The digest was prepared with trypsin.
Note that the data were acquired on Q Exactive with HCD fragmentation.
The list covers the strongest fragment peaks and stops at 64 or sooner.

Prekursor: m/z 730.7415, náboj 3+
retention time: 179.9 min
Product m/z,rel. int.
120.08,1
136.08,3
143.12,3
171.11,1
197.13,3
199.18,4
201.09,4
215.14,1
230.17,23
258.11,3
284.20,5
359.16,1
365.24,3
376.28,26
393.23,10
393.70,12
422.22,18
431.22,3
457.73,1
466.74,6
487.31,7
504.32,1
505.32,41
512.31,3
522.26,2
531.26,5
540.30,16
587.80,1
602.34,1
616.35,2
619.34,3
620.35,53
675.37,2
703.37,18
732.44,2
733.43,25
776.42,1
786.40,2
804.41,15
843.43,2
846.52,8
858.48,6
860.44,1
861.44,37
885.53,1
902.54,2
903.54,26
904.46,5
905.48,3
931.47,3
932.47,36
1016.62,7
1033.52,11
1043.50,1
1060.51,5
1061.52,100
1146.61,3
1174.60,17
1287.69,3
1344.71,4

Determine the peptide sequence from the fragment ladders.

With a charge of 3+, the precursor at m/z 730.7415 amounts to 2189.203 Da as a neutral molecule.

The y ions, taken from the C-terminus, build up from water plus a proton (19.018):
y1 376.28: +357.26 = K(+229.16)
y2 505.32: +129.04 = E
y3 620.35: +115.03 = D
y4 733.43: +113.08 = L/I
y5 846.52: +113.09 = L/I
y6 903.54: +57.02 = G
y7 1016.62: +113.08 = L/I
From the last y ion to the intact peptide (MH+): 1173.59 = a gap, not read here

b ions: N-terminus first, starting mass one proton (1.007):
b1 393.23: +392.22 = Y with the terminal +229.16
b2 540.30: +147.07 = F
b3 703.37: +163.07 = Y
b4 804.41: +101.04 = T
b5 861.44: +57.03 = G
b6 932.47: +71.03 = A
b7 1061.52: +129.05 = E
b8 1174.60: +113.08 = L/I
b9 1287.69: +113.09 = L/I
b10 1344.71: +57.02 = G

The matching sequence is [+229.1629]-YFYTGAEILGLIDEK[+229.1629], which has a calculated mass of 2189.203 Da. These steps cannot tell L from I.

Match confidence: 0.99
Fragment assignments: [(120.08, "imm F"), (136.08, "imm Y"), (143.12, "int(LG-CO)"), (171.11, "int(LG)"), (201.09, "int(AE)"), (230.17, "tag ion"), (258.11, "int(GAE)"), (284.20, "int(ILG)"), (359.16, "int(TGAE)"), (365.24, "a1"), (376.28, "y1"), (393.23, "b1"), (487.31, "y2-H2O"), (505.32, "y2"), (512.31, "a2"), (540.30, "b2"), (602.34, "y3-H2O"), (620.35, "y3"), (675.37, "a3"), (703.37, "b3"), (733.43, "y4"), (776.42, "a4"), (786.40, "b4-H2O"), (804.41, "b4"), (843.43, "b5-H2O"), (846.52, "y5"), (861.44, "b5"), (885.53, "y6-H2O"), (903.54, "y6"), (932.47, "b6"), (1016.62, "y7"), (1033.52, "a7"), (1043.50, "b7-H2O"), (1061.52, "b7"), (1146.61, "a8"), (1174.60, "b8"), (1287.69, "b9"), (1344.71, "b10")]